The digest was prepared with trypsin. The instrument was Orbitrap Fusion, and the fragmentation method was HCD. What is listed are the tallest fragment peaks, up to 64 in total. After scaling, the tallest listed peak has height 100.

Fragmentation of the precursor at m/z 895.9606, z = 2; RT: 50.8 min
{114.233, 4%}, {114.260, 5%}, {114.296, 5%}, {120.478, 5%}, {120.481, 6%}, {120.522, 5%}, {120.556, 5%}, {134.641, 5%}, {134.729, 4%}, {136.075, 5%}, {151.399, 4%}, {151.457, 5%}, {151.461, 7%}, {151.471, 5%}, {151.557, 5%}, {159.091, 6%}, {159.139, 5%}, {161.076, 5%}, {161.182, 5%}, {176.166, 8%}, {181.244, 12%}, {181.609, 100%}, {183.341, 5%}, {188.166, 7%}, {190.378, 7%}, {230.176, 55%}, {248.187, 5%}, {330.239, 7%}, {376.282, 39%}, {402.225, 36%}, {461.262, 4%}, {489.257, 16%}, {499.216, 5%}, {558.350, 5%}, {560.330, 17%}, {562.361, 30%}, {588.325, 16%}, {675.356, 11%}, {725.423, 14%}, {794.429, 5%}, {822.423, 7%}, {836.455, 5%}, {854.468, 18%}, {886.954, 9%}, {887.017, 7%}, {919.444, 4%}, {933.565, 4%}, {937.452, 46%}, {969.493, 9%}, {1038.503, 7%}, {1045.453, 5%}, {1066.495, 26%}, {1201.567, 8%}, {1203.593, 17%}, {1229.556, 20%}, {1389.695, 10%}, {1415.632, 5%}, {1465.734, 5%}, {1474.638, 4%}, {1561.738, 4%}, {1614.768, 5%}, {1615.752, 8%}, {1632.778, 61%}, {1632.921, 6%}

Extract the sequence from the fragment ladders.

The precursor ion (m/z 895.9606, charge 2+) has a neutral mass of 1789.907 Da.

From a start of water plus a proton (19.018), the y ions read from the C-terminal end:
y1 376.282: +357.264 = K(+229.16)
y2 562.361: +186.079 = W
y3 725.423: +163.062 = Y
y4 854.468: +129.045 = E
y5 969.493: +115.025 = D
y7 1203.593: +234.100 = a gap consistent with A + Y, or F + S, or H + P
y9 1389.695: +186.102 = a gap consistent with S + V
From the final y ion to the full peptide (MH+): 401.22 = a gap consistent with D + G, after taking off the terminal +229.16

b series | from N-terminus | start H+ (1.007):
b2 402.225: +401.218 = a gap consistent with D + G, after taking off the terminal +229.16
b3 489.257: +87.032 = S
b4 588.325: +99.068 = V
b5 675.356: +87.031 = S
b6 822.423: +147.067 = F
b7 937.452: +115.029 = D
b8 1066.495: +129.043 = E
b9 1229.556: +163.061 = Y
b10 1415.632: +186.076 = W
Last b -> MH+ - H2O (whole peptide): 357.27 = K(+229.16)

Sequence with mass gaps: [gap 401.218]SVSFDEYWK(tmt).

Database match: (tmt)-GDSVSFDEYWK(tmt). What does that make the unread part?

401.218 Da is (tmt)-GD, whose residues add up to 401.211.
Calculated mass 1789.893 Da; observed 1789.907 Da.

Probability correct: 99%
Ion assignments:
m/z 136.075: immonium Y
m/z 159.091: immonium W
m/z 376.282: y1
m/z 402.225: b2
m/z 461.262: a3
m/z 489.257: b3
m/z 560.330: a4
m/z 562.361: y2
m/z 588.325: b4
m/z 675.356: b5
m/z 725.423: y3
m/z 794.429: a6
m/z 822.423: b6
m/z 836.455: y4-H2O
m/z 854.468: y4
m/z 886.954: p-H2O²⁺
m/z 919.444: b7-H2O
m/z 937.452: b7
m/z 969.493: y5
m/z 1038.503: a8
m/z 1066.495: b8
m/z 1201.567: a9
m/z 1203.593: y7
m/z 1229.556: b9
m/z 1389.695: y9
m/z 1415.632: b10